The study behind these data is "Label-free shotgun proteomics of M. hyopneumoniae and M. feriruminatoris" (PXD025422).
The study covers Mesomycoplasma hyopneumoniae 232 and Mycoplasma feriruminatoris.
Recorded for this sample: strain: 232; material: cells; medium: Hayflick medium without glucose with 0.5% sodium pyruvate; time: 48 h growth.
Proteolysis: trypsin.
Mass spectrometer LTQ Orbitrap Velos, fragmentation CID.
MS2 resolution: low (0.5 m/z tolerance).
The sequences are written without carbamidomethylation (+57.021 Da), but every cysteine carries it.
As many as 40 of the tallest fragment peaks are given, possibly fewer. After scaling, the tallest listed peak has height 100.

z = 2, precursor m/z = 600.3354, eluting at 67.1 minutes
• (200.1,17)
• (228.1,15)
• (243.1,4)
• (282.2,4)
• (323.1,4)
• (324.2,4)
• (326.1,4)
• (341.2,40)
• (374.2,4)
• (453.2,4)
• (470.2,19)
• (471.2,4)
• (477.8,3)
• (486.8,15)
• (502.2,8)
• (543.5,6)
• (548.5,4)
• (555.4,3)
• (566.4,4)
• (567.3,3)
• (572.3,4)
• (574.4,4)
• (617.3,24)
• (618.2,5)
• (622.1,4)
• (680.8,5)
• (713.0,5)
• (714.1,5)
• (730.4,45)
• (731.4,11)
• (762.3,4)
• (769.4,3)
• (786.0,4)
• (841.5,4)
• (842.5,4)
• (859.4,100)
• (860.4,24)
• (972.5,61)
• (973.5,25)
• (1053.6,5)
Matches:
- NLIEIDQNLK (confidence 99%)
Modifications: none
Elemental formula: C52H90N14O18
Precursor mass error: +0.4 ppm
Intensity explained: 87%
Bonds covered: 8 of 9
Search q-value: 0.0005
Residues the ladder does not order: N8-L9
Peak annotations: {"y7": 859.4, "y8": 972.5, "y6": 730.4, "b3": 341.2, "y8 iso1": 973.5, "y7 iso1": 860.4, "y5": 617.3, "b4": 470.2, "a2": 200.1, "b2": 228.1, "y8++": 486.8, "y6 iso1": 731.4, "y4": 502.2, "y9++": 543.5, "b9": 1053.6, "y5 iso1": 618.2, "y3": 374.2, "b3-H2O": 323.1, "b4 iso1": 471.2, "y2-NH3": 243.1, "y7-H2O": 841.5, "b4-NH3": 453.2, "a5": 555.4}